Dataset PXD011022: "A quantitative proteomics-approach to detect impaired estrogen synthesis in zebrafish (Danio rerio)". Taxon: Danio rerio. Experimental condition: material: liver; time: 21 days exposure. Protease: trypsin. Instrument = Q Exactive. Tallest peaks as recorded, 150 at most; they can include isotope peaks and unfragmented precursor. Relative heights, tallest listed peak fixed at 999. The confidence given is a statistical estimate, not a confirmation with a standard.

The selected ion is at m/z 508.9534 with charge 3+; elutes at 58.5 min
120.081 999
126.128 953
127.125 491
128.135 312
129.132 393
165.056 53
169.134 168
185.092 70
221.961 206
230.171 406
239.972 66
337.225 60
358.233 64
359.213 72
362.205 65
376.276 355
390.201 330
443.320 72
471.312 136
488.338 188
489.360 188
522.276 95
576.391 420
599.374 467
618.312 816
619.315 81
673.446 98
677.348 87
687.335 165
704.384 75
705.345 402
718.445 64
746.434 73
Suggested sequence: [TMT6plex]-C[Carbamidomethyl]LDSFPSLK[TMT6plex]
Chance of being right: 99%
Modifications: a TMT 6/10/11-plex tag on the N-terminus, carbamidomethylation on C1 and a TMT 6/10/11-plex tag on K9
Molecular formula: C63[13C]8H115N13[15N]2O19S
Calculated monoisotopic mass: 1523.8423 Da
Precursor error: -2.6 ppm
Backbone bonds with an ion: 7 of 8
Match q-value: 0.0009
Measured neutral mass: 1523.838 Da
Cleavage: one end was not made by the enzyme
Order not fixed by the main ion series: L2-D3
Fragment ions:
120.081 → immonium F
126.128 → tag reporter
127.125 → tag reporter
128.135 → tag reporter
129.132 → tag reporter
185.092 → int(PS)
230.171 → whole tag
337.225 → y4 2+
362.205 → a1
376.276 → y1
390.201 → b1
489.360 → y2
576.391 → y3
618.312 → b3
619.315 → b3 isotope
673.446 → y4
677.348 → a4
687.335 → b4-H2O
705.345 → b4